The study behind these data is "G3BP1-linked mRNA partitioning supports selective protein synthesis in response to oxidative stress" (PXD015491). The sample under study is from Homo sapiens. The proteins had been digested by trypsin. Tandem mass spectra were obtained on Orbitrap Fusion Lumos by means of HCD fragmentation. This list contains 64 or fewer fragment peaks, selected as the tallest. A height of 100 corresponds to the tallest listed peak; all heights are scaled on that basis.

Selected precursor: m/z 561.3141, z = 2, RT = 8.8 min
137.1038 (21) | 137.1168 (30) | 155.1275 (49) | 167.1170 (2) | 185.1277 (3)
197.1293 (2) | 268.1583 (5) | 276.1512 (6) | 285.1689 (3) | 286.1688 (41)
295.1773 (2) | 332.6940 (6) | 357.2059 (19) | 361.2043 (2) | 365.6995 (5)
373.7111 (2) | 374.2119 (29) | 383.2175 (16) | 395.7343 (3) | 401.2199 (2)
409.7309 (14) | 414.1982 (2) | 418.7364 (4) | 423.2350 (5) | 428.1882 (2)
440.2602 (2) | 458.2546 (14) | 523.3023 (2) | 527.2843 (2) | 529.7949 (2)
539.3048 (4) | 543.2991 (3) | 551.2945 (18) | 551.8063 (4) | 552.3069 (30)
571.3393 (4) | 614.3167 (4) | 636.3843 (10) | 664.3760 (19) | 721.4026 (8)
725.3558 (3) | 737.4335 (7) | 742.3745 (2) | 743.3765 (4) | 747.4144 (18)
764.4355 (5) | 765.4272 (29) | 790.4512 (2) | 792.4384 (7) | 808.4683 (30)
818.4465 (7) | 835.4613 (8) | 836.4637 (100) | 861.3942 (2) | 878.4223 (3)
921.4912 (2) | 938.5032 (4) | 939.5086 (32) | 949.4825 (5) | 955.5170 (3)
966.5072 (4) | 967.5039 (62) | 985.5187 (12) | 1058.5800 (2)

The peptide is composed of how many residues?
It has 9 residues.

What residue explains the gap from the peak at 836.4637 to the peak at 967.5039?
The spacing of 131.0402 matches methionine (M), whose residue mass is 131.0405.

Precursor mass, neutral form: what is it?
(m/z − 1.00728) × 2 = 1120.614 Da.

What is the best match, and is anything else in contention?
R[+10.0083]QQQLTAMK[+8.0142] (99%)

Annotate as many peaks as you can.
836.4637 is b7 | 967.5039 is b8 | 155.1275 is y1 | 286.1688 is y2 | 939.5086 is a8 | 137.1168 is y1-H2O | 552.3069 is precursor-H2O++ | 808.4683 is a7 | 765.4272 is b6 | 374.2119 is b6-H2O++ | 664.3760 is b5 | 357.2059 is y3 | 747.4144 is b6-H2O | 551.2945 is b4 | 383.2175 is b6++ | 409.7309 is b7-H2O++ | 458.2546 is y4 | 636.3843 is a5 | 737.4335 is a6 | 818.4465 is b7-H2O | 332.6940 is b5++ | 276.1512 is b4++ | 268.1583 is y2-H2O | 423.2350 is b3 | 418.7364 is b7++ | 571.3393 is y5 | 955.5170 is y8 | 295.1773 is b2 | 523.3023 is a4